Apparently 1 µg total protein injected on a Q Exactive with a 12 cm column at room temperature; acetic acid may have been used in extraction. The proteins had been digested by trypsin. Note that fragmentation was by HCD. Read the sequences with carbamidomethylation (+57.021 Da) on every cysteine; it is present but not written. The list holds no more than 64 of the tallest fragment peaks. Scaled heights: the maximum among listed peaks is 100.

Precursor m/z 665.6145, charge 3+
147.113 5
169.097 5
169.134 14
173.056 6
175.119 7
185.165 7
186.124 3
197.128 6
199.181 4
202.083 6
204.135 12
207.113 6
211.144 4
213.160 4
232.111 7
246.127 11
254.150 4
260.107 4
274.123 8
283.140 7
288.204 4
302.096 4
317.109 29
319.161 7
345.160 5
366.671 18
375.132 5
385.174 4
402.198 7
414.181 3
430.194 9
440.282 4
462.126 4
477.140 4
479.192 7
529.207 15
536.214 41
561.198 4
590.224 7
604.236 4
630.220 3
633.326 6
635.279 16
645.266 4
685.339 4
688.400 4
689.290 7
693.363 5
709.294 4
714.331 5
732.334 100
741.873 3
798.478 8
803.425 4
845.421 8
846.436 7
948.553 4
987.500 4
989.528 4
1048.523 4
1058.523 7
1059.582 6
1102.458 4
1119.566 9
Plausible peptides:
1. SNDICVDGECLPVGCDGK	99%
Modified residues: only the fixed ones | Molecular formula: C78H127N23O32S3 | Monoisotopic mass: 1993.8180 Da | Precursor error: +1.9 ppm | Bonds covered: 13 of 17 | Measured neutral mass: 1993.822 Da
Fragment assignments: 147.113: y1, 169.134: PV-CO internal, 173.056: DG internal, 186.124: y2-H2O, 197.128: PV internal, 202.083: b2, 204.135: y2, 211.144: LP internal, 232.111: CV-CO internal, 246.127: IC-CO internal, 254.150: PVG internal, 260.107: CV internal, 274.123: IC internal, 302.096: DGE internal, 317.109: b3, 319.161: y3, 366.671: y7^2+, 375.132: CVD internal, 402.198: a4, 414.181: PVGC internal, 430.194: b4, 462.126: DGEC internal, 479.192: y4, 529.207: PVGCD internal, 536.214: y5, 590.224: b5, 635.279: y6, 645.266: y12-NH3^2+, 689.290: b6, 714.331: y7-H2O, 732.334: y7, 845.421: y8